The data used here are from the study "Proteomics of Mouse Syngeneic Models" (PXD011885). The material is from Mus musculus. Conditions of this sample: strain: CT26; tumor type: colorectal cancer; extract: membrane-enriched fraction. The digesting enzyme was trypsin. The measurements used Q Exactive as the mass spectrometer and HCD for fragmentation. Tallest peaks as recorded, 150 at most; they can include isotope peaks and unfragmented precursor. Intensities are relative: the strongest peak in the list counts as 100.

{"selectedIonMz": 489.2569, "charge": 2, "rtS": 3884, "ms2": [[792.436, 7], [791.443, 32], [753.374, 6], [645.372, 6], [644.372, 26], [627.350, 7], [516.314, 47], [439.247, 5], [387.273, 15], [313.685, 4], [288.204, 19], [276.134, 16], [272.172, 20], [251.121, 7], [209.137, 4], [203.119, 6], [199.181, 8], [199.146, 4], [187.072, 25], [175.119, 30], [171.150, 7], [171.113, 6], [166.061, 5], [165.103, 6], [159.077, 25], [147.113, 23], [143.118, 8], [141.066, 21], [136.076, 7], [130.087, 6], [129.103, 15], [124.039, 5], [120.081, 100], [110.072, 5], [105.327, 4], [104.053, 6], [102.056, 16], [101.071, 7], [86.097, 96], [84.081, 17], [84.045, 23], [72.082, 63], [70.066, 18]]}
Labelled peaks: 72.082 imm. V | 84.045 imm. E-H2O | 86.097 imm. L/I | 101.071 imm. Q | 102.056 imm. E | 120.081 imm. F | 159.077 a_2+ | 175.119 y_1+ | 187.072 b_2+ | 276.134 internal-FQ | 288.204 y_2+ | 313.685 y_5-H2O++ | 387.273 y_3+ | 516.314 y_4+ | 627.350 y_5-NH3+ | 644.372 y_5+ | 645.372 y_5+ M+1 | 791.443 y_6+
Candidates, best first:
1. GEFQEVLR | 0.99
Modifications: none
Formula: C43H68N12O14
Monoisotopic mass: 976.4978 Da
Mass error: +1.5 ppm
Share of listed intensity explained: 71%
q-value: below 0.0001
Source protein: Transducin beta-like protein 2 (Tbl2, Q9R099)
Species: Mus musculus
Order not shown by the fragments: G1-E2